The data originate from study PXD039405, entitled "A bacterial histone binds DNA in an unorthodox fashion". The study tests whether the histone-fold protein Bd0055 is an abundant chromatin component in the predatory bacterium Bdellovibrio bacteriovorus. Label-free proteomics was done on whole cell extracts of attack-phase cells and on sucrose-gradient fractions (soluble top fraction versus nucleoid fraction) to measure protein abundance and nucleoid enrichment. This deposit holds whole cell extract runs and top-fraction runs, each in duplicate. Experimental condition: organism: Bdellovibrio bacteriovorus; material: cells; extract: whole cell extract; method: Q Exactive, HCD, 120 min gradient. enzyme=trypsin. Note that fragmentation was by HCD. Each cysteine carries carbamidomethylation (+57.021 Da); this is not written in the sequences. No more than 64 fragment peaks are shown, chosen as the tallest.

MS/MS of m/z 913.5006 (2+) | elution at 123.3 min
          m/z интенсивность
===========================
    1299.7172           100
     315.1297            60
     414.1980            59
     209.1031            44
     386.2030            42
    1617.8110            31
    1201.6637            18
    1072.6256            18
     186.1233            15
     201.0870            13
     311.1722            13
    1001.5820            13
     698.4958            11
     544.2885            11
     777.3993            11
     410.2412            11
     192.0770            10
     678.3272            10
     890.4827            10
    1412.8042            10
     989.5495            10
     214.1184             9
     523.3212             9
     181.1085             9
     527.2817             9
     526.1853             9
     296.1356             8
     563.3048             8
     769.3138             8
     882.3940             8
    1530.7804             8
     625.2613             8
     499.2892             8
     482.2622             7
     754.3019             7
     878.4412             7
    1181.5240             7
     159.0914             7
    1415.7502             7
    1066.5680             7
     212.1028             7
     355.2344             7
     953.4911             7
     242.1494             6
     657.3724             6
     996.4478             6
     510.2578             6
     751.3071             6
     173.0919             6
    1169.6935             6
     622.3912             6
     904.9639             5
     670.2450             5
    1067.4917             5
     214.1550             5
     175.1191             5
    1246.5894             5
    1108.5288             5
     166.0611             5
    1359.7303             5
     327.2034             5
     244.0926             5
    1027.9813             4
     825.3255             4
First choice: AENVIPNVVIVDSEISK (very high)
Modified residues: none
Intensity explained: 50%
Backbone bonds with an ion: 9 of 16
Neutral mass: 1824.987 Da
Order not fixed by the main ion series: A1-E2, P6-V8, S13-K17
Ion assignments: 1299.72: y12, 315.13: b3, 414.20: b4, 386.20: a4, 201.09: b2, 311.17: PNV internal, 777.40: y7, 410.24: PNVV internal, 678.33: y6, 890.48: y8, 1412.80: y13, 989.55: y9, 523.32: PNVVI internal, 527.28: b5, 563.30: y5, 499.29: a5, 510.26: b5-NH3, 173.09: a2, 622.39: PNVVIV internal, 327.20: NVI internal